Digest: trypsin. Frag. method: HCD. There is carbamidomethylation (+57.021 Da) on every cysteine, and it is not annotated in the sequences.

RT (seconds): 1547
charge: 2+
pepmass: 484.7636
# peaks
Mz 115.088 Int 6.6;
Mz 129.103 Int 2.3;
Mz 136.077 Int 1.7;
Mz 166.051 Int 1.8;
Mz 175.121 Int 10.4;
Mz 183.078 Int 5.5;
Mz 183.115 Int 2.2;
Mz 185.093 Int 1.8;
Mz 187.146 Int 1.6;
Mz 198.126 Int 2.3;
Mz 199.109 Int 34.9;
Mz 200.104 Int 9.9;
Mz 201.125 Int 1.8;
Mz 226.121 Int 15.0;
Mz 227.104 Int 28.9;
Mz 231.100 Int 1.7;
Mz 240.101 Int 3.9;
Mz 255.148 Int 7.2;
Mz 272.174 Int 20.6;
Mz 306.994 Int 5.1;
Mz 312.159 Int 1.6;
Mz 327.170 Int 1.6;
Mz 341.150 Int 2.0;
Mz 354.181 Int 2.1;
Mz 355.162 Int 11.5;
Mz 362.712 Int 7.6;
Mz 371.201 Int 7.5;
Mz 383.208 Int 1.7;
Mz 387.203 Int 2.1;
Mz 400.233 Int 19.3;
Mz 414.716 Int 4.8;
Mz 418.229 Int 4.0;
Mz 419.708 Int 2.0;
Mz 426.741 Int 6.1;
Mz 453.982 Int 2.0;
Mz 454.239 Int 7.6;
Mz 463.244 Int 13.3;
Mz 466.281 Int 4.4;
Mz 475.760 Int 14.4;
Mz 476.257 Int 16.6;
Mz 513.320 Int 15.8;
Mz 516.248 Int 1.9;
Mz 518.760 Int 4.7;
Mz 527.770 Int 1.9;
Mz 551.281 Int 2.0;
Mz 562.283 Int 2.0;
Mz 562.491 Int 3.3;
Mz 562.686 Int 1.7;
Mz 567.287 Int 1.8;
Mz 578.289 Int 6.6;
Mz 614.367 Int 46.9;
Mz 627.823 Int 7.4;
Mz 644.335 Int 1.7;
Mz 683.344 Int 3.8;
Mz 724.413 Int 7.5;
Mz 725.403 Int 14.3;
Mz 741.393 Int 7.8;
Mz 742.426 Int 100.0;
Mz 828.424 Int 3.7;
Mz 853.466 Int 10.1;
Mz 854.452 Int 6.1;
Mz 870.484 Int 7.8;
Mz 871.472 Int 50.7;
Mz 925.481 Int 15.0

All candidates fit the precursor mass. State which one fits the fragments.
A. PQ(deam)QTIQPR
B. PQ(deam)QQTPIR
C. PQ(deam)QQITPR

Choice A (PQ(deam)QTIQPR).

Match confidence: 99%
Ions assigned:
  175.12 y1
  272.17 y2
  400.23 y3
  513.32 y4
  614.37 y5
  742.43 y6
  871.47 y7
  227.10 b2
  355.16 b3
  255.15 y2-NH3
  383.21 y3-NH3
  724.41 y6-H2O
  725.40 y6-NH3
  362.71 y6-H2O²⁺
  853.47 y7-H2O
  854.45 y7-NH3
  551.28 b5-H2O
  199.11 a2
  327.17 a3
  475.76 parent-H2O²⁺
  476.26 parent-NH3²⁺
  198.13 internal QP-CO
  226.12 internal QP